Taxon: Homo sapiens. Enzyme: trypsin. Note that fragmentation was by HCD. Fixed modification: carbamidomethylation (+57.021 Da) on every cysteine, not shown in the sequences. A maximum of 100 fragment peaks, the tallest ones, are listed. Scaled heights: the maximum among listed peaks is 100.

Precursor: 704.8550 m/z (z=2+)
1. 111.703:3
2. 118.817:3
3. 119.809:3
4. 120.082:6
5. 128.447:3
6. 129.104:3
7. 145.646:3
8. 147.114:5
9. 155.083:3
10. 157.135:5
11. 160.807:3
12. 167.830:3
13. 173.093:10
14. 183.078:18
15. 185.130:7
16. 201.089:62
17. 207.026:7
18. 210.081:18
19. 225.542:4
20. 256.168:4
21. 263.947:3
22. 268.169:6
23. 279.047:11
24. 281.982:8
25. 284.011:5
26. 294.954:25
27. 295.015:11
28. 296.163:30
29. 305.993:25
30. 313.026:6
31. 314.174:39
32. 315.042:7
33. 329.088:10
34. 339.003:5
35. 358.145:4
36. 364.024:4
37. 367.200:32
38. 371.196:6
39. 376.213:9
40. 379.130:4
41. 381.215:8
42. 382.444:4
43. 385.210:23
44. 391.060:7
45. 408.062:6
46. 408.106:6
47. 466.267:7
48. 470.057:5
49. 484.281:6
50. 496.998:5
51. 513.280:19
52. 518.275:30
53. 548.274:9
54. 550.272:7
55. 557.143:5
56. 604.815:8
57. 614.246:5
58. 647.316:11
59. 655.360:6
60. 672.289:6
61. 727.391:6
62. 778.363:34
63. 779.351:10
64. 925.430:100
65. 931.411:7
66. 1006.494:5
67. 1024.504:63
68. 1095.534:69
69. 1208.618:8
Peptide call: EAIAVFMEHSFK (confident)
Modified residues: none; Elemental formula: C65H97N15O18S; Precursor mass error: +6.9 ppm; Explained intensity: 66%; Cleavages seen: 9 of 11
Annotated peaks:
mz,ion
147.114,y1
381.215,y3
518.275,y4
647.316,y5
778.363,y6
925.430,y7
1024.504,y8
1095.534,y9
548.274,y9 2+
1208.618,y10
604.815,y10 2+
201.089,b2
314.174,b3
385.210,b4
484.281,b5
129.104,y1-H2O
1006.494,y8-H2O
183.078,b2-H2O
296.163,b3-H2O
367.200,b4-H2O
466.267,b5-H2O
173.093,a2
157.135,internal AI-CO
185.130,internal AI
256.168,internal AIA
120.082,Imm-F